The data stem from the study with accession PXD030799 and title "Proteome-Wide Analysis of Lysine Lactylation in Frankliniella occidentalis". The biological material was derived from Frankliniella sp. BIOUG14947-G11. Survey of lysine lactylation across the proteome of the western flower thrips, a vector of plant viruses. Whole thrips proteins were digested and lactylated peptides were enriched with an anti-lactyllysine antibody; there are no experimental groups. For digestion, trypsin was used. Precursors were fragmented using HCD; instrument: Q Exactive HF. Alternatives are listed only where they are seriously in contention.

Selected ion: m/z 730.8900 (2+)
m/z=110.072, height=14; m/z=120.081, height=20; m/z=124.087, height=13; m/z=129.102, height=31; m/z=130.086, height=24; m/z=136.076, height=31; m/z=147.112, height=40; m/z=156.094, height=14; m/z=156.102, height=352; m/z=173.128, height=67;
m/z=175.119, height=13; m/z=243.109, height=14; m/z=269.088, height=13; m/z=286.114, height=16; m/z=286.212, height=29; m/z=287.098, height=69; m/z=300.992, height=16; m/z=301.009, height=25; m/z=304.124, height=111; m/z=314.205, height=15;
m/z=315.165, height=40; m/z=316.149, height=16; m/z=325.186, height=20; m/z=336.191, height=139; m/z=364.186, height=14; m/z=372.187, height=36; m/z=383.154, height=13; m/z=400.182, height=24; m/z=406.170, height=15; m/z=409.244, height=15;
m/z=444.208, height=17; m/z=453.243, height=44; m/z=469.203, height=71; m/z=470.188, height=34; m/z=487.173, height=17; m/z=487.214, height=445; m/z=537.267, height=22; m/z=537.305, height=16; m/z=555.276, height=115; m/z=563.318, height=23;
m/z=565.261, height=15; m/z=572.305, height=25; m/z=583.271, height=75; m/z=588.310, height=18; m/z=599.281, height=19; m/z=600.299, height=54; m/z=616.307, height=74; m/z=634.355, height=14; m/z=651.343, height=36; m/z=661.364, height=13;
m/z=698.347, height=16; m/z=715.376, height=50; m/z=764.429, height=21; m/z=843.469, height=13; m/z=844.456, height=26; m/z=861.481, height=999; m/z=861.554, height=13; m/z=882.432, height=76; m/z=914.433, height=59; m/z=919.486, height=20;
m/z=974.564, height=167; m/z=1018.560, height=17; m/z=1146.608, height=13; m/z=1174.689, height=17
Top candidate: DGNK(+72.02)IPINQYVK
Confidence: 0.90
Other contenders: n/a
Modifications: lactylation on K4
Molecular formula: C65H105N17O21
Mass error: -1.1 ppm
Matched intensity: 65%
Neutral mass: 1459.765 Da
Order not fixed by the main ion series: D1-N3, Y10-V11
Peak assignments: [(129.102, "y1-18"), (130.086, "y1-17"), (136.076, "Imm-Y"), (147.112, "y1"), (243.109, "internal NQ"), (269.088, "b3-18"), (286.212, "internal K(+72.02)I-28"), (287.098, "b3"), (314.205, "internal K(+72.02)I"), (315.165, "internal NK(+72.02)"), (325.186, "internal PIN"), (372.187, "internal GNK(+72.02)"), (406.170, "internal NQY"), (409.244, "y3"), (453.243, "internal PINQ"), (469.203, "b4-18"), (470.188, "b4-17"), (487.214, "b4"), (537.305, "y4"), (572.305, "a5"), (583.271, "b5-17"), (600.299, "b5"), (616.307, "internal PINQY"), (651.343, "y5"), (715.376, "internal PINQYV"), (764.429, "y6"), (844.456, "y7-17"), (861.481, "y7"), (974.564, "y8"), (1174.689, "y9")]